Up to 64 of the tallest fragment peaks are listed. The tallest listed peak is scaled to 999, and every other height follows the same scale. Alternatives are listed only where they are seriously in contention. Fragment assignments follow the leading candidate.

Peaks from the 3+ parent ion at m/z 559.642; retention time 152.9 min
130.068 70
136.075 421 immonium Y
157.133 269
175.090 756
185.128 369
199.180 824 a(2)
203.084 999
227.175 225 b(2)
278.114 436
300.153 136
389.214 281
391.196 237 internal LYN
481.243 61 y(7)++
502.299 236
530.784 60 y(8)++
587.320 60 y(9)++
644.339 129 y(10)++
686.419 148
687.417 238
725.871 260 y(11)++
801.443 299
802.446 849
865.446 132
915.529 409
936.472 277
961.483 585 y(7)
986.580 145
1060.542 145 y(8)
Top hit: LLYNLVTQNKWER (confidence 0.90)
Chemical formula: C77H121N21O21
Explained intensity: 33%
Bonds covered: 5 of 12
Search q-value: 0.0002
Protein: ATP-dependent RNA helicase RhlB (rhlB, Q88NB7)
Species: Pseudomonas putida
Observed mass: 1675.904 Da
Order not fixed by the main ion series: T7-R13

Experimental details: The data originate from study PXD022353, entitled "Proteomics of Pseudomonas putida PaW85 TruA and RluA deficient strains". The sample originates from Pseudomonas putida KT2440. Experimental condition: strain: PaW85 (KT2440 isogenic); material: whole cells; genotype: truA deletion; medium: M9 glucose + casamino acids; time: mid-log phase. The peptides result from digestion with trypsin. Instrument of acquisition: LTQ Orbitrap XL.